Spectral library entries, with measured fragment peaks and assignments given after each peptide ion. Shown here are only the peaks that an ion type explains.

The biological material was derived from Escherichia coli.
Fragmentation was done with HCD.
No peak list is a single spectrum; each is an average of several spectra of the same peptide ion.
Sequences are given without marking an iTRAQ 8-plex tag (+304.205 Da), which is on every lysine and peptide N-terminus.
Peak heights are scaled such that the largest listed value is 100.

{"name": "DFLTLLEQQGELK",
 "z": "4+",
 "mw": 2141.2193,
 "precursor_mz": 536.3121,
 "msms": [[101.072, 35.0, "imm(Q)"], [102.056, 36.0, "imm(E)"], [305.211, 17.2, "tag ion"], [420.239, 83.0, "b1"], [451.318, 100.0, "y1"], [539.313, 18.0, "a2"], [564.403, 31.2, "y2"], [567.309, 71.4, "b2"], [680.391, 23.4, "b3"], [750.463, 19.5, "y4"], [763.431, 31.2, "b4-H2O"], [781.435, 14.5, "b4"]]}
Confidence: 0.99

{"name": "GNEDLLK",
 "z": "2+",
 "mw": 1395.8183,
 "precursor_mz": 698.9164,
 "msms": [[305.211, 43.0, "tag ion"], [362.233, 34.7, "b1"], [451.318, 70.2, "y1"], [476.277, 28.7, "b2"], [564.403, 20.0, "y2"], [605.320, 22.1, "b3"], [677.487, 20.8, "y3"], [720.348, 100.0, "b4"], [833.433, 50.6, "b5"], [946.518, 31.7, "b6"]]}
Confidence: 0.99

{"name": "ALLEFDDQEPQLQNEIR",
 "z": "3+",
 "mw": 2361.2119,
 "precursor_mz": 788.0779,
 "msms": [[101.072, 21.4, "imm(Q)"], [102.056, 24.4, "imm(E)"], [175.120, 35.2, "y1"], [198.125, 10.4, "internal PQ-CO"], [226.120, 44.0, "internal PQ"], [231.063, 11.0, "internal DD"], [244.094, 14.8, "internal DQ"], [263.105, 12.3, "internal FD"], [288.205, 28.6, "y2"], [305.212, 12.7, "tag ion"], [376.250, 68.8, "b1"], [378.133, 8.8, "internal FDD"], [461.341, 10.2, "a2"], [489.335, 60.6, "b2"], [499.280, 17.9, "y8(2+)"], [531.294, 17.3, "y4"], [602.420, 43.7, "b3"], [731.464, 56.8, "b4"], [772.438, 31.8, "y6"], [878.537, 9.8, "b5"], [993.562, 13.1, "b6"], [997.552, 100.0, "y8"], [1108.589, 18.0, "b7"], [1126.598, 10.0, "y9"], [1365.697, 8.9, "b9"]]}
Confidence: 0.99